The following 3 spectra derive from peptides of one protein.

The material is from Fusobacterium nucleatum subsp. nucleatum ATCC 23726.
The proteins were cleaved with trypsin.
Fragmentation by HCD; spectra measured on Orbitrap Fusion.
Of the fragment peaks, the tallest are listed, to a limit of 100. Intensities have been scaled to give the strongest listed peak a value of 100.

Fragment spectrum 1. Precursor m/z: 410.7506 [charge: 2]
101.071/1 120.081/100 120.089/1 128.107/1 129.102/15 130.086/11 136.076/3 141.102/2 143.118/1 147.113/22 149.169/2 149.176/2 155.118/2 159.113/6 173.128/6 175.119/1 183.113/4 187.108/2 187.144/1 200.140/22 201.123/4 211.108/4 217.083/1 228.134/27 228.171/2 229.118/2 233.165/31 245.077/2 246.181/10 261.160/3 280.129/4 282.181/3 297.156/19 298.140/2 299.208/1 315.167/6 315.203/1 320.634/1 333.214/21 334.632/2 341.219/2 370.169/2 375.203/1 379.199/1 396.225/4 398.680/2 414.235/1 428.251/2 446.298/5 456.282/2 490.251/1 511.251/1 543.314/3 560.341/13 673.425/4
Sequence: FINISVK 99%
Assigned peaks:
imm F 120.08
a2 233.17
internal IN 228.13
y1 147.11
internal IN-CO 200.14
y3 333.21
internal NIS-H2O 297.16
y1-H2O 129.10
y5 560.34
y1-NH3 130.09
y2 246.18
internal IS-CO 173.13
internal NIS 315.17
internal SV-CO 159.11
y4 446.30
internal IS 201.12
y6 673.43
internal IS-H2O 183.11
y5-NH3 543.31
b2 261.16
internal SV 187.11
internal INI 341.22
internal INIS 428.25
y2-H2O 228.17
b3 375.20
internal NISV 414.24
y3-H2O 315.20

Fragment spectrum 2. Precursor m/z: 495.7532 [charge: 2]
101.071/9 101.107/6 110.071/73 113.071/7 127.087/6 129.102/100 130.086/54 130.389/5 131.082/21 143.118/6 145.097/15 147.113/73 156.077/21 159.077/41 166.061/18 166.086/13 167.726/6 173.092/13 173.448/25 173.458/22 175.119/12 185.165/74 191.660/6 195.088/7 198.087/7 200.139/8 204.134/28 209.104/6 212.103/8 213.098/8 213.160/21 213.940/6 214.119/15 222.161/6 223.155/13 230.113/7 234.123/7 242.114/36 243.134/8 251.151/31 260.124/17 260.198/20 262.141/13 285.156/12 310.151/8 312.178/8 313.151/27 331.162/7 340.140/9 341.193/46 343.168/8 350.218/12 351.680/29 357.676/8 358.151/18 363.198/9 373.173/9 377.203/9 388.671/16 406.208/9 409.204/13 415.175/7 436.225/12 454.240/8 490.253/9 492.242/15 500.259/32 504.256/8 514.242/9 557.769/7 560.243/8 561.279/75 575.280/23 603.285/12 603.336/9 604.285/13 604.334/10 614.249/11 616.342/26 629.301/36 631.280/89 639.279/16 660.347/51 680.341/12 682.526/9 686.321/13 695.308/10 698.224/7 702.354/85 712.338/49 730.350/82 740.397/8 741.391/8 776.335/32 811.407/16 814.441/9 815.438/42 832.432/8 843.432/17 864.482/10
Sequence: TGTAVGYHGK 99%
Assigned peaks:
y1-H2O 129.10
y5 561.28
imm H 110.07
y1 147.11
y1-NH3 130.09
y6 660.35
y3 341.19
b2 159.08
b3-H2O 242.11
y2 204.13
b4-H2O 313.15
a2 131.08
internal GYH 358.15
b3 260.12
y9-H2O^2 436.23
y8 832.43
internal GTA-H2O 212.10
y4 504.26
internal GYHG 415.18
internal GTA 230.11
b4 331.16
imm K 101.11

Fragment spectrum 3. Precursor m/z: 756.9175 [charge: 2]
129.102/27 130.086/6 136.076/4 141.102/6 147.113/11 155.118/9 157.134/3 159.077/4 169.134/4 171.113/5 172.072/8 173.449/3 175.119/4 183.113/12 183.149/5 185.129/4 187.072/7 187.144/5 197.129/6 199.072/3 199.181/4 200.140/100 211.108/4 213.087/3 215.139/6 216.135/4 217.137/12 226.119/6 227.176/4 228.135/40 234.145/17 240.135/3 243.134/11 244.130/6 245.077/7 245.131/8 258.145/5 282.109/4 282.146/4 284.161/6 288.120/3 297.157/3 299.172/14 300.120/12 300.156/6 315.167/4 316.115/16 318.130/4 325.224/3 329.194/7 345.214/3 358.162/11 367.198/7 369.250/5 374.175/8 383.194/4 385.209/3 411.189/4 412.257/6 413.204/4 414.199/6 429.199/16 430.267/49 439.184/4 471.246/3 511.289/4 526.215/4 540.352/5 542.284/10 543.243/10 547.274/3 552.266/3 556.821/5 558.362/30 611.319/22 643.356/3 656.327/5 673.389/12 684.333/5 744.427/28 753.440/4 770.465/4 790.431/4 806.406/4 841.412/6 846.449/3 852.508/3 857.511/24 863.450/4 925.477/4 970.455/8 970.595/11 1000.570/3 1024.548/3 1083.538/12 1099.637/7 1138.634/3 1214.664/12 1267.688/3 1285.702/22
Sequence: NIADELLADKPVSK 99%
Assigned peaks:
a2 200.14
y4 430.27
b2 228.14
y5 558.36
y7 744.43
y1-H2O 129.10
y8 857.51
y12 1285.70
y2 234.15
internal IADE 429.20
internal ADE 316.12
b3 299.17
y11 1214.66
y6 673.39
y1 147.11
y9 970.60
internal DEL 358.16
internal EL 243.13
b10^2 542.28
b5 543.24
internal AD 187.07
internal DE 245.08
y10 1099.64
y4-H2O 412.26
internal IAD 300.16
internal PV 197.13
internal EL-CO 215.14
internal DK 244.13
b4 414.20
y1-NH3 130.09
internal PVS 284.16
b6 656.33
y5-H2O 540.35
b3-NH3 282.15
internal PV-CO 169.13
b5-NH3 526.22
internal AD-CO 159.08
internal ADK 315.17
y2-H2O 216.14
b2-NH3 211.11
internal LL-CO 199.18
internal IA 185.13
internal LL 227.18
y12^2 643.36
y12-H2O 1267.69
internal DELL 471.25
internal KPV 325.22
internal IA-CO 157.13
Looks chimeric with: ESTIIETEPFGYK (2+), giving b3 318.13, y3 367.20, y5 611.32, y7 841.41, y8 970.46, y9 1083.54

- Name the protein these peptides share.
  FMN-binding domain protein (HMPREF0397_1354, D5RDR9).

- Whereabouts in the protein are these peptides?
  TGTAVGYHGK (36-45), FINISVK (57-63), NIADELLADKPVSK (364-377).

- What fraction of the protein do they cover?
  The peptides cover 31 of the 506 residues, i.e. 6%.